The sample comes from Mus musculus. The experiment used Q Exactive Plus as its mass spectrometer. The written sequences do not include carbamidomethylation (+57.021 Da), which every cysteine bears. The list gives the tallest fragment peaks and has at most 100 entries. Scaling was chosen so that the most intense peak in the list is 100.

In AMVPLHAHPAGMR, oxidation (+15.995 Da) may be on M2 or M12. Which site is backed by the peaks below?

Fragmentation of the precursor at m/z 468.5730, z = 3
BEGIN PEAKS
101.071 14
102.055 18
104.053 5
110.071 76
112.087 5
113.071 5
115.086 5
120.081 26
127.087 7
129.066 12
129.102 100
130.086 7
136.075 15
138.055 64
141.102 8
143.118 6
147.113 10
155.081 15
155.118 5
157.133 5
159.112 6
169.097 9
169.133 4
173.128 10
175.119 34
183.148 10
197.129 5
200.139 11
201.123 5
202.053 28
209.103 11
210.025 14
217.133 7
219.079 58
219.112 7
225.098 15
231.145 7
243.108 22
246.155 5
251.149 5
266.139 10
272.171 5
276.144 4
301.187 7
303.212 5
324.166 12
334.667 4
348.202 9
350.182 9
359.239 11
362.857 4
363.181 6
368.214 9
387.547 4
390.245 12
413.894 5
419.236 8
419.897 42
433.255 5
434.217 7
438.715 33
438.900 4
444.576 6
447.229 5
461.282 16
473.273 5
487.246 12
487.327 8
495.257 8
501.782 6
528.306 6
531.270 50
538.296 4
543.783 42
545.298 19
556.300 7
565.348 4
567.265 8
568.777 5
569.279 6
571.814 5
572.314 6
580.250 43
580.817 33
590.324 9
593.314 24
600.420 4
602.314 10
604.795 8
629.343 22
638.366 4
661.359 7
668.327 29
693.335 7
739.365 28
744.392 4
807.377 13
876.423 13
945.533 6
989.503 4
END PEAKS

AM(+15.99)VPLHAHPAGMR, with M2 as the site. Supporting ion data: b2 at 219.079, y5 at 531.270 and y10^2+ at 543.783. Fit: M2, not M12.

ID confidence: secure, 99%
Fragment ions: 110.071 H immonium, 219.079 b2, 531.270 y5, 543.783 y10^2+, 175.119 y1, 438.715 y8^2+, 668.327 y6, 739.365 y7, 593.314 y11^2+, 155.081 b2-64, 876.423 y8, 324.166 b6-18^2+, 266.139 y5^2+, 348.202 int(PLH), 419.236 int(PLHA), 495.257 y9^2+, 556.300 int(PLHAH), 434.217 y4, 363.181 y3, 104.053 M immonium, 112.087 R-17 immonium, 362.857 y10^3+, 989.503 y9, 334.667 y6^2+